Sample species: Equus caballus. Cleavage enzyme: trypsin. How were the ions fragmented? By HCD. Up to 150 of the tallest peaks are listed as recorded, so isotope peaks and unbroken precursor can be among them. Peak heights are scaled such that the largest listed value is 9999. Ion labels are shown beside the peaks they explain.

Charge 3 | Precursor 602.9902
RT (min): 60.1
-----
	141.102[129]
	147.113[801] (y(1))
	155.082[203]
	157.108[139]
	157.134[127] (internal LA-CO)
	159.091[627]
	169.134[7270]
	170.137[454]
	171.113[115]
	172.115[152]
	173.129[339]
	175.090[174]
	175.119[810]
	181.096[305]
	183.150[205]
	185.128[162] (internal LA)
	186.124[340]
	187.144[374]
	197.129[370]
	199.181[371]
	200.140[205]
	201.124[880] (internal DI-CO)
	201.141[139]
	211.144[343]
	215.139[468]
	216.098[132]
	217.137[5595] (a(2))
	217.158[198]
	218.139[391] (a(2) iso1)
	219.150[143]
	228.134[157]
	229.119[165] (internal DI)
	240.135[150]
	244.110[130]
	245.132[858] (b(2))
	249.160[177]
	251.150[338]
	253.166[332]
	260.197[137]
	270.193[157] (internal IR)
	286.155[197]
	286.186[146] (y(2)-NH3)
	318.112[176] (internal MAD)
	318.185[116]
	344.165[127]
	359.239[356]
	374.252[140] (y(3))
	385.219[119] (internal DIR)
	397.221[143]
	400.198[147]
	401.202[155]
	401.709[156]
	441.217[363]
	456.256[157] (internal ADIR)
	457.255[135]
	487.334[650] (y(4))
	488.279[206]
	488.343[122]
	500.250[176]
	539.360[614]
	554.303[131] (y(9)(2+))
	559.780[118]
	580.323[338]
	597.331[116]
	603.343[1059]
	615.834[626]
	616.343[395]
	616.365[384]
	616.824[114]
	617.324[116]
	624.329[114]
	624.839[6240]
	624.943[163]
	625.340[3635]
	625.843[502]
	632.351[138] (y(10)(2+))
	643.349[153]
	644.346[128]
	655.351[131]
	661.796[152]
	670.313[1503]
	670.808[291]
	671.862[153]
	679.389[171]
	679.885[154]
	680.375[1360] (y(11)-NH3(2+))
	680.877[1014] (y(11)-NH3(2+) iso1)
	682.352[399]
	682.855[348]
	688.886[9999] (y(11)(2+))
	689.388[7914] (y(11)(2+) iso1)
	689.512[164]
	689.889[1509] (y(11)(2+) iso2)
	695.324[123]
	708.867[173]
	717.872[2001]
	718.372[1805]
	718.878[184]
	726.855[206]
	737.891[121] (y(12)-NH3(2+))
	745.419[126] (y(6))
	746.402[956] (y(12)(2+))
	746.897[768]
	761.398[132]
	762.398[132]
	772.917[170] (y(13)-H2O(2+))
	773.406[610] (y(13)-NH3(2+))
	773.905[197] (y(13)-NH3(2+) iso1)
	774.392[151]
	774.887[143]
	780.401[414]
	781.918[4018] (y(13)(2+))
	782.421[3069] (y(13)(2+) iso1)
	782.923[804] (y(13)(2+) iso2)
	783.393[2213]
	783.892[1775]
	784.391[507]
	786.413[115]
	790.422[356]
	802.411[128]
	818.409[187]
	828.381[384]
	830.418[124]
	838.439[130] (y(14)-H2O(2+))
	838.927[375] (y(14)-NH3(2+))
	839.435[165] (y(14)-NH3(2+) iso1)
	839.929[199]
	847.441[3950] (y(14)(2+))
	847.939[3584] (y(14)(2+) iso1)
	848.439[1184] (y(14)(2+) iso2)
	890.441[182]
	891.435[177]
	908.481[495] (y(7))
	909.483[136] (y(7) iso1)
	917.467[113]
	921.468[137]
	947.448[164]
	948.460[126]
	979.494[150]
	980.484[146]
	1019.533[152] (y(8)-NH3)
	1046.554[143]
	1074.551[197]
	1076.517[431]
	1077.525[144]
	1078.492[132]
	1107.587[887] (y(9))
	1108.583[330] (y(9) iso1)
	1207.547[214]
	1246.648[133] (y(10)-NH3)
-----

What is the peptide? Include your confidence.
IMADIRAQYEELARK
Reliability: 99%

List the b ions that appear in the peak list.
b2.